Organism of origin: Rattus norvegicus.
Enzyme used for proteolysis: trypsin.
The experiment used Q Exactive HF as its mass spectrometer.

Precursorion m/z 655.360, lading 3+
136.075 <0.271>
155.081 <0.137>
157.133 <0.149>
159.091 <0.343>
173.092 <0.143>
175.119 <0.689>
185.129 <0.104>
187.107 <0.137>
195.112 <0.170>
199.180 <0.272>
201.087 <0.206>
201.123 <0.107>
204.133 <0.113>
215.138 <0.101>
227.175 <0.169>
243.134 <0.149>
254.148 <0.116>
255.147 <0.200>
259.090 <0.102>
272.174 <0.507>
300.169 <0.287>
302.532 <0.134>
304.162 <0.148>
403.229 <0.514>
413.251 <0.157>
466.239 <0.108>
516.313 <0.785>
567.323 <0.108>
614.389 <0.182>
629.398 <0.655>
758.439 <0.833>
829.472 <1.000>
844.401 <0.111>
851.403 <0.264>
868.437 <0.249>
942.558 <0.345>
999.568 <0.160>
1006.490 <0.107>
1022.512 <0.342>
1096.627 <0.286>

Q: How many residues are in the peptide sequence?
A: It contains 16 residues.

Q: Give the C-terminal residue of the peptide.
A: Arginine, i.e. R.

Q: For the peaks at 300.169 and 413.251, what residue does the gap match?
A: The separation is 113.082, consistent with leucine or isoleucine (L/I) at residue mass 113.084.

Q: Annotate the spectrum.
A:
175.119 → y1 +R
304.162 → y2 +E
403.229 → y3 +V
516.313 → y4 +I
629.398 → y5 +I
758.439 → y6 +E
829.472 → y7 +A
942.558 → y8 +L
1096.627 → y10 +PG
300.169 → b2 +WL
413.251 → b3 +L
868.437 → b6 +LC(nem)N
1022.512 → b8 +PG
851.403 → b6-17
272.174 → a2
155.081 → internal PG
157.133 → internal LA-28
173.092 → internal AE-28
185.129 → internal LA
199.180 → internal LL-28
201.087 → internal AE
215.138 → internal EI-28
227.175 → internal LL
243.134 → internal EI
159.091 → imm W

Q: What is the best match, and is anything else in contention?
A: WLLLC(nem)NPGLAEIIVER (almost certain, 99%)

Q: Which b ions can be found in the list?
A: b2, b3, b6 and b8.

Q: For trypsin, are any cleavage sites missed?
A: It has none.

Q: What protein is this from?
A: Glycogen phosphorylase, brain form (Pygb, P53534), residues 492 to 507.